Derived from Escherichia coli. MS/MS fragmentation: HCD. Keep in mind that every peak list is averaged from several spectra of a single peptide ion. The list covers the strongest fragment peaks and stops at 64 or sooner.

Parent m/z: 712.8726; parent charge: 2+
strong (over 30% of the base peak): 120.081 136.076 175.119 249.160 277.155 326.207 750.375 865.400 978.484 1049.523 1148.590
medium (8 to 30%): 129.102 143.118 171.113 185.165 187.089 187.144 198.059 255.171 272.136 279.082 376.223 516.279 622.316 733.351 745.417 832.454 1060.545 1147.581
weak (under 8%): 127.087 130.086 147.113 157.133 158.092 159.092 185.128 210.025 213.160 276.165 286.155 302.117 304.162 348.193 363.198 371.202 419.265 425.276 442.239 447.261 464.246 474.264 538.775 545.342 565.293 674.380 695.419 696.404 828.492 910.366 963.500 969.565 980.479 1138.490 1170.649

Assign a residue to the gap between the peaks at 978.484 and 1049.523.
Difference 71.039, in line with alanine (A) (residue mass 71.037).

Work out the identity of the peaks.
[(136.076, "imm. Y"), (143.118, "int. VA-CO"), (157.133, "int. AL-CO"), (158.092, "y1-NH3"), (171.113, "int. VA"), (175.119, "y1"), (185.128, "int. AL"), (185.165, "int. IV-CO"), (213.160, "int. IV"), (249.160, "a2"), (276.165, "y2"), (277.155, "b2"), (363.198, "y3"), (376.223, "b3"), (419.265, "a4"), (447.261, "b4"), (464.246, "y4"), (565.293, "y5"), (622.316, "y6"), (733.351, "y7-NH3"), (750.375, "y7"), (865.400, "y8"), (978.484, "y9"), (1049.523, "y10"), (1148.590, "y11")]

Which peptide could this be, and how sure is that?
YIVALDQGTTSS(me)R
How sure: 99%
Other possibilities: none close

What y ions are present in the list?
y1, y2, y3, y4, y5, y6, y7, y8, y9, y10 and y11.

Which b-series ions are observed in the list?
b2, b3 and b4.

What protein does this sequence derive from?
Glycerol kinase (glpK, P0A6F3), residues 6 to 18.